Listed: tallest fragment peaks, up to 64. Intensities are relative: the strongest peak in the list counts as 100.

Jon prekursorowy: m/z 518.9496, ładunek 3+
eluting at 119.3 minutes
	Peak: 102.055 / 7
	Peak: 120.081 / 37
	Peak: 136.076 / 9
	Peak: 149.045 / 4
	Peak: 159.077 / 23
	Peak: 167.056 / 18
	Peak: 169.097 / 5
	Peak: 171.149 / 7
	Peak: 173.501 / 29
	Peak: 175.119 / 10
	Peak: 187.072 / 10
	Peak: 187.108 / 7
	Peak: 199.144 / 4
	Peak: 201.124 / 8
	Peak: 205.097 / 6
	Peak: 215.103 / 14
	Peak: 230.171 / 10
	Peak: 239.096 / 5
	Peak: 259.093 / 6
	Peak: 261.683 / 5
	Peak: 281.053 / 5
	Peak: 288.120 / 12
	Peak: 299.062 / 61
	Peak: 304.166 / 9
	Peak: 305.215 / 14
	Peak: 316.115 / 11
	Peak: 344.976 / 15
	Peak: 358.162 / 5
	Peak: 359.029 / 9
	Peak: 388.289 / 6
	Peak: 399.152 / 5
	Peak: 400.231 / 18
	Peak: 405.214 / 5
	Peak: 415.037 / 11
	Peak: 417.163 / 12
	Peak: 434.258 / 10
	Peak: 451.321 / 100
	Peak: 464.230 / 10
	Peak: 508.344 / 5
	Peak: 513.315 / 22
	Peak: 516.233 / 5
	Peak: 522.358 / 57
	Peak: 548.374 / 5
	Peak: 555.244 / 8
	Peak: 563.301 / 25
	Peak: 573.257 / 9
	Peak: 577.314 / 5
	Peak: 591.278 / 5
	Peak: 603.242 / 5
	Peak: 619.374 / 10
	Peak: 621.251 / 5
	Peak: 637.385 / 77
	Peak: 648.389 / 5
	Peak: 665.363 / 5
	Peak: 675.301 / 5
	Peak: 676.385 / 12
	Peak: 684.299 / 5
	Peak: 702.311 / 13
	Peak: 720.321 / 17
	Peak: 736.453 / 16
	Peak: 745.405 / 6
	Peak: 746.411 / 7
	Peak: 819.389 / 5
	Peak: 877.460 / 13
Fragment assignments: 102.055 is imm. E; 120.081 is imm. F; 159.077 is b(2); 171.149 is int. VV-CO; 187.072 is int. GE; 187.108 is int. VD-CO; 199.144 is int. VV; 205.097 is int. GF; 215.103 is int. VD; 259.093 is int. EE; 261.683 is y(2)²⁺; 288.120 is b(3); 304.166 is int. VGF; 305.215 is cleaved tag; 316.115 is int. GEE; 358.162 is int. EEV; 399.152 is b(4)-H2O; 417.163 is b(4); 451.321 is y(1); 516.233 is b(5); 522.358 is y(2); 555.244 is b(6)-H2O; 573.257 is b(6); 619.374 is y(3)-H2O; 637.385 is y(3); 702.311 is b(7)-H2O; 720.321 is b(7); 736.453 is y(4); 819.389 is b(8)
Sequences that fit:
1. TGEEVGFVVDAK[+304.2071] (99%)
PTMs: a TMTpro tag on K12 | Calculated monoisotopic mass: 1553.8262 Da | Mass error: +0.5 ppm | Share of listed intensity explained: 57% | Backbone bonds with an ion: 10 of 11 | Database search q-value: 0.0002 | Protein's organism: Mus musculus | Neutral mass: 1553.827 Da

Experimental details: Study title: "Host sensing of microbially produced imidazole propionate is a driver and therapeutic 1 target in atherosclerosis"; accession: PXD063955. Taxon: Mus musculus. Proteolysis was carried out with trypsin. The measurements used Orbitrap Fusion as the mass spectrometer and HCD for fragmentation.